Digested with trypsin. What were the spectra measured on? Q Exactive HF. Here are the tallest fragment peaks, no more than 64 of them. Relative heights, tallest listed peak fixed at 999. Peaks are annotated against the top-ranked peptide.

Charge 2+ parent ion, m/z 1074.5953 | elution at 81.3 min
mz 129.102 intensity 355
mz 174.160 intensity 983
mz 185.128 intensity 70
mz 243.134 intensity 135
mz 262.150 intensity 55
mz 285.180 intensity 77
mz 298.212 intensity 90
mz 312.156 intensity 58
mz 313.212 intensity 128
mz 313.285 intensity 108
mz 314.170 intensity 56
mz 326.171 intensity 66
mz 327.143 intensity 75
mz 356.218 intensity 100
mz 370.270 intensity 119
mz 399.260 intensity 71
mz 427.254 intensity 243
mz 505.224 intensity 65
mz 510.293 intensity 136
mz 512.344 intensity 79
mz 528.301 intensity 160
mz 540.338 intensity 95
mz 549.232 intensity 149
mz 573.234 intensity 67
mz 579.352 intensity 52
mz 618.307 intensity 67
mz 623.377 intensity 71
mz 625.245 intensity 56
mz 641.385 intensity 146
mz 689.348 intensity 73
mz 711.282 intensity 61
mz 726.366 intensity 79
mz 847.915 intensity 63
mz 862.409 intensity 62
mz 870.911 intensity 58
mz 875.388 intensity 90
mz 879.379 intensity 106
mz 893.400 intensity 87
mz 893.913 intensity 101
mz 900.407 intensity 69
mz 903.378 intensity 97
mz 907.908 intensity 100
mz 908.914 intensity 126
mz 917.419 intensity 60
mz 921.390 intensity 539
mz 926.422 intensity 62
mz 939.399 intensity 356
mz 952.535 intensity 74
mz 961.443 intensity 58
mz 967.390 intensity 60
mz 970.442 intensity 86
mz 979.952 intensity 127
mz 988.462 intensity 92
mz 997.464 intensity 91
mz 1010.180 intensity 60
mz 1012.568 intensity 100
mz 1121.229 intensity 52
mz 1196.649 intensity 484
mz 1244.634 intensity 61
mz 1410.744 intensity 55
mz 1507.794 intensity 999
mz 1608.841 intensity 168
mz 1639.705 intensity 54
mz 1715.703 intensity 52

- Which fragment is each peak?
  y4 (505.22) | y5 (618.31) | y6 (689.35) | y9 (1012.57) | y11 (1196.65) | y13 (1410.74) | y14 (1507.79) | y15 (1608.84) | b2 (185.13) | b3 (298.21) | b4 (427.25) | b5 (540.34) | b6 (641.39) | b9 (952.54) | y1-H2O (129.10) | b6-H2O (623.38) | a4 (399.26) | a5 (512.34) | PDV internal (312.16) | ILE internal (356.22) | PSPLIA internal (579.35)

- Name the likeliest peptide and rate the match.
  AILELTPDVPSPLIAIDENK (99%)

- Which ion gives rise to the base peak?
  mz=1507.794; ion=y14; description=the last 14 residues (PDVPSPLIAIDENK), charge 1+